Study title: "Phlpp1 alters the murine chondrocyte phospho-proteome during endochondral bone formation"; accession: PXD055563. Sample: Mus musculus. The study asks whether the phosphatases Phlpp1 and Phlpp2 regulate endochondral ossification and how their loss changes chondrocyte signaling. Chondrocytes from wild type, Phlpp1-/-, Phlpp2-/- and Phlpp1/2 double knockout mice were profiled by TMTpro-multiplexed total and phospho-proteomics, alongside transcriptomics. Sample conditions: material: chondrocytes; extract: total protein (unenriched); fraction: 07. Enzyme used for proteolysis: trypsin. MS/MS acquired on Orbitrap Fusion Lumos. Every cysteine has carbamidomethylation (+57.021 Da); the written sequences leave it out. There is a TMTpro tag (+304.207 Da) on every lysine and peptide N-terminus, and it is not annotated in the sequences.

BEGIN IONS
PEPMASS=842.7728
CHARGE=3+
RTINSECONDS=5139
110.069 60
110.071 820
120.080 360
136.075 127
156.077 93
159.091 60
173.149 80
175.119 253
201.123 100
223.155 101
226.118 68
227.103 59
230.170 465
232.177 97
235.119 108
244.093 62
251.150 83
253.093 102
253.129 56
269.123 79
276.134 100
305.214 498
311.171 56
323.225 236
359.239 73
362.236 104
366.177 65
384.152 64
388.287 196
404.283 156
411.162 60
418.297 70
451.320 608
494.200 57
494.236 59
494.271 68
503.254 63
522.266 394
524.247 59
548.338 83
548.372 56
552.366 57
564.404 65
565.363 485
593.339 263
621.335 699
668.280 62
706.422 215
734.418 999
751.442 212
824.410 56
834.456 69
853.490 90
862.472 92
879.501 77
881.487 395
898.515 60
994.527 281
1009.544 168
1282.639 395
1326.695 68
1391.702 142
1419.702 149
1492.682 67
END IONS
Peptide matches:
#1 GCVIFQGTDHIDQWNK [0.99]
Modified residues: only the fixed ones | Monoisotopic mass: 2525.2982 Da | Mass error: -0.7 ppm | Matched intensity: 72% | Bonds covered: 13 of 15 | Protein match: Isoform Beta-1 of Mitogen-activated protein kinase 9 (Mapk9, Q9WTU6-3) | Residues the ladder does not order: G7-D9
Fragment ions:
* 451.320 = y1
* 565.363 = y2
* 751.442 = y3
* 879.501 = y4
* 994.527 = y5
* 362.236 = b1
* 522.266 = b2
* 621.335 = b3
* 734.418 = b4
* 881.487 = b5
* 1009.544 = b6
* 1282.639 = b9
* 1419.702 = b10
* 824.410 = b12²⁺
* 548.338 = y2-NH3
* 862.472 = y4-NH3
* 494.271 = a2
* 593.339 = a3
* 706.422 = a4
* 853.490 = a5
* 1391.702 = a10
* 223.155 = internal HI-CO
* 244.093 = internal DQ
* 251.150 = internal HI
* 253.093 = internal DH
* 276.134 = internal FQ
* 366.177 = internal DHI
* 411.162 = internal GTDH
* 494.236 = internal HIDQ
* 110.071 = Imm-H
* 120.080 = Imm-F
* 159.091 = Imm-W
* 305.214 = intact tag